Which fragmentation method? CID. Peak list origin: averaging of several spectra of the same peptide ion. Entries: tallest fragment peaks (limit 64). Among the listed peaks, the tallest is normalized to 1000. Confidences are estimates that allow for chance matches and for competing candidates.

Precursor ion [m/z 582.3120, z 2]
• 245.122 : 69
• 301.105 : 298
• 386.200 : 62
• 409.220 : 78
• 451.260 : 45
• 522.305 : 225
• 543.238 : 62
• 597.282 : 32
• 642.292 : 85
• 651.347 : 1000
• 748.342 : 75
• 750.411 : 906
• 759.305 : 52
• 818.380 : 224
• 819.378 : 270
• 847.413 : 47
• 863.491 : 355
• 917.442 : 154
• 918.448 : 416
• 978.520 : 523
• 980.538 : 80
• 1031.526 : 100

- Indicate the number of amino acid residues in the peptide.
  Residue count: 10.

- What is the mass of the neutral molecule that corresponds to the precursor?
  A neutral mass of 1162.609 Da follows from (m/z − 1.00728) × 2.

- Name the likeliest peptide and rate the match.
  GQDLVEIHPR (firm, 99%)

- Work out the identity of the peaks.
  [(301.105, "b(3)"), (409.220, "y(3)"), (522.305, "y(4)"), (642.292, "b(6)"), (651.347, "y(5)"), (750.411, "y(6)"), (863.491, "y(7)"), (978.520, "y(8)")]